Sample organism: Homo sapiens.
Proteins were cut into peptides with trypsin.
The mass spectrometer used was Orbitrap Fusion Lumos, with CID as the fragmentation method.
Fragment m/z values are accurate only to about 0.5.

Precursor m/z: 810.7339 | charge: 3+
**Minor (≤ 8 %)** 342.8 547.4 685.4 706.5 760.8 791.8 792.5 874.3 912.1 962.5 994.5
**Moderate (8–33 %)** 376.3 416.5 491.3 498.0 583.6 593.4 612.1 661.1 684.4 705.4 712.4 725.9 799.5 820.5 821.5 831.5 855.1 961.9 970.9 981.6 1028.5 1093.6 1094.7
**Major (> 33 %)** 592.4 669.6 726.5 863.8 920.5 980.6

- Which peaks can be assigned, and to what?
  b4++ at 342.8, y1 at 376.3, b5++ at 416.5, y2 at 491.3, b6++ at 498.0, b8++ at 583.6, y3 at 592.4, y3 isotope at 593.4, b9++ at 612.1, b10++ at 669.6, b4 at 684.4, b4 isotope at 685.4, y4 at 705.4, y4 isotope at 706.5, b11++ at 725.9, y5 at 820.5, y5 isotope at 821.5, b5 at 831.5, b13++ at 863.8, y13++ at 874.3, y6-H2O at 962.5, b15++ at 970.9, y6 at 980.6, y6 isotope at 981.6, b6 at 994.5, b16++ at 1028.5, y7 at 1093.6

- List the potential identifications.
  (+229.16)-MVSHFYGNGDIC(+57.02)DITDK(+229.16) [0.99]

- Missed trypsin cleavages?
  There are none.